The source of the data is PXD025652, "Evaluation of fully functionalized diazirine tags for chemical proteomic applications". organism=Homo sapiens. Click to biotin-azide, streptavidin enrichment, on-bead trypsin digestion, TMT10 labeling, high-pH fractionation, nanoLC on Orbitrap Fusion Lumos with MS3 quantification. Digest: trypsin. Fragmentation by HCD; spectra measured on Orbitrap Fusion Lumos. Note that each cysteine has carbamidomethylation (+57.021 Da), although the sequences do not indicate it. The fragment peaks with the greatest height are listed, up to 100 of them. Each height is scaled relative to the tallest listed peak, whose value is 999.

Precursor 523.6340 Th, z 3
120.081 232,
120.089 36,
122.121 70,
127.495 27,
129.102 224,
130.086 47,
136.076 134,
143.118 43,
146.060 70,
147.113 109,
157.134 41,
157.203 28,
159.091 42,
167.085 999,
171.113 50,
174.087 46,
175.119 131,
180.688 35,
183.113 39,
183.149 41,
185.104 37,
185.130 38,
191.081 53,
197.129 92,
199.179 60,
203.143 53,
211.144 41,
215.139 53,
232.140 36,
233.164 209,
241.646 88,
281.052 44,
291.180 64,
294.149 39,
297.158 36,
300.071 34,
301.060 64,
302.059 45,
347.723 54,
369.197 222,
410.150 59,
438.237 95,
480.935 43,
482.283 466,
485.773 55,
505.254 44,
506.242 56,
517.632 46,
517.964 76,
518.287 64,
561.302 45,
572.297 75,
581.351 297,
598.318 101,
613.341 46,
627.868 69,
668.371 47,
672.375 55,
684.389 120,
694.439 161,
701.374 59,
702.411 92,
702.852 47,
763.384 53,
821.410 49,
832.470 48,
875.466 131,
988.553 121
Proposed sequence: NSLKELW[Trp->Kynurenin]LVIHGR, highly likely, 90%
Modified residues: oxidation to kynurenine on W7; Molecular formula: C71H117N21O19; Monoisotopic mass: 1567.8835 Da; Backbone bonds with an ion: 8 of 12; Protein: Cytochrome b5 type B (CYB5B, O43169); Protein positions: 36-48
Fragment ions:
159.091 → immonium W
174.087 → a2+
175.119 → y1+
185.104 → y3++
232.140 → y2+
241.646 → y4++
291.180 → y5++
297.158 → b3-H2O+
347.723 → y6++
369.197 → y3+
438.237 → b7++
482.283 → y4+
485.773 → b8-H2O++
517.632 → parent-H2O+++
517.964 → parent-NH3+++
561.302 → internal KELW[Trp->Kynurenin]
572.297 → b5+
581.351 → y5+
627.868 → y10++
668.371 → b6-NH3+
694.439 → y6+
875.466 → b7+
988.553 → b8+